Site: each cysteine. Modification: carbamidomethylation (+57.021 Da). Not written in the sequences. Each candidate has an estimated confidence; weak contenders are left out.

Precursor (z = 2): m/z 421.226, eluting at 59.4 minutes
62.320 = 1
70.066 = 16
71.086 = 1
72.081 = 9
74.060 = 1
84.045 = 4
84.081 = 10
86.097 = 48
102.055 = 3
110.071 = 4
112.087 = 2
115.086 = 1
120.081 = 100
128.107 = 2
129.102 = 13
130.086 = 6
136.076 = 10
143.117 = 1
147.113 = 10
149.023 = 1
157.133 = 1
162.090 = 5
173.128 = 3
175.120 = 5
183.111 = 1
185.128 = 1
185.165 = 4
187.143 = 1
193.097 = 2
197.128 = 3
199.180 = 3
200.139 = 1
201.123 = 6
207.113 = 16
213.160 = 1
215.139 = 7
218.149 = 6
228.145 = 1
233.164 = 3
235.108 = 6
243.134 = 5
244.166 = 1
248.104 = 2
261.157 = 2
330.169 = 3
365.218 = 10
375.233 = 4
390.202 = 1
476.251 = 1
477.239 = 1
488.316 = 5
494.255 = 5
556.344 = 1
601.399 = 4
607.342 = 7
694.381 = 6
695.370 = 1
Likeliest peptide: FSLEFAK
Estimated probability: 0.99
Elemental formula: C41H60N8O11 | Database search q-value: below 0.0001 | Protein match: C-type lectin domain-containing protein (A0A7M7QLH5) | Protein's organism: Nasonia vitripennis | Measured neutral mass: 840.437 Da | Residues whose order the peaks leave open: none
Ions assigned:
- immonium F, 120.081
- immonium L/I, 86.097
- a2, 207.113
- y1-H2O, 129.102
- y3, 365.218
- y1, 147.113
- immonium K-NH3, 84.081
- y5, 607.342
- LE-CO internal, 215.139
- y6, 694.381
- y2-NH3, 201.123
- y2, 218.149
- b2, 235.108
- y1-NH3, 130.086
- LE internal, 243.134
- y4, 494.255
- immonium E-H2O, 84.045
- immonium E, 102.055
- y2-H2O, 200.139
- y4-H2O, 476.251
- LEF internal, 390.202
- b4, 477.239

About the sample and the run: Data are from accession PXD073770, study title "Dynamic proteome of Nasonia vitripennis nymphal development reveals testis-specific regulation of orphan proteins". Derived from Nasonia vitripennis. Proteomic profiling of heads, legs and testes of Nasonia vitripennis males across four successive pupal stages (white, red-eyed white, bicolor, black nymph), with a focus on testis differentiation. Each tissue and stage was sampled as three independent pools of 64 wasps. Peptides were generated by digestion with trypsin. The data come from Q Exactive HF.